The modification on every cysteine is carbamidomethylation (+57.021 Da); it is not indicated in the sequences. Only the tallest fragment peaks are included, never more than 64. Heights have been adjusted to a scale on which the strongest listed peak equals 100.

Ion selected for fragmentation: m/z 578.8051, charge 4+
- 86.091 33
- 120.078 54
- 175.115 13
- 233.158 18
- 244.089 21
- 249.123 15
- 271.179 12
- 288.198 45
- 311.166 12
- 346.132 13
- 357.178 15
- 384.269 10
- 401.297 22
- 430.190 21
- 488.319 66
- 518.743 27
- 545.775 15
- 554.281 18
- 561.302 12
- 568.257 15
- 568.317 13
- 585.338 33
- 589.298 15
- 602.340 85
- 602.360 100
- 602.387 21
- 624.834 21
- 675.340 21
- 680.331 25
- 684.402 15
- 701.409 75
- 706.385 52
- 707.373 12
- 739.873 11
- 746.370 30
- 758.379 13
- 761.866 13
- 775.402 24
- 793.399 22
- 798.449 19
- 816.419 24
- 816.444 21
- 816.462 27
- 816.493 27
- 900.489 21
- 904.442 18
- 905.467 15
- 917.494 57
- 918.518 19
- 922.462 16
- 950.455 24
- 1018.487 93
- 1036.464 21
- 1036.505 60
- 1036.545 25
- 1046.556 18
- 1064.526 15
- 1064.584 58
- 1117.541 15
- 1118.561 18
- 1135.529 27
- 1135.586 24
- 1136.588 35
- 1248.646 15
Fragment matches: 120.078 F immonium, 244.089 b2, 249.123 internal FT, 271.179 y2-NH3, 288.198 y2, 357.178 b3, 430.190 internal VSEN, 488.319 y4, 585.338 y5-NH3, 589.298 b5-H2O, 602.360 y5, 624.834 b11^2, 684.402 y6-NH3, 706.385 b6, 739.873 b13-H2O^2, 775.402 b7-H2O, 798.449 y7-H2O, 816.462 y7, 900.489 y8-NH3, 904.442 b8-H2O, 917.494 y8, 922.462 b8, 1018.487 b9-H2O, 1036.505 b9, 1046.556 y9-H2O, 1064.584 y9, 1118.561 b10-NH3, 1135.586 b10, 1248.646 b11
Likeliest peptide: ENILHVSENVIFTDVNSILR
Certainty: 0.99
Molecular formula: C102H166N28O33
Mass error: -11.2 ppm
Cleavages seen: 12 of 19
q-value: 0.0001
Precursor neutral mass: 2311.191 Da
Stretches of unproven order: E1-N2, L4-V6, S7-E8, D14-V15, S17-I18, L19-R20

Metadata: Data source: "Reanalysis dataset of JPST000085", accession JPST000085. Sample origin: Homo sapiens. Recorded for this sample: strain: 585A1 induced pluripotent stem cell line; material: cells. The proteins underwent trypsin digestion. The instrument in this experiment was TripleTOF 5600.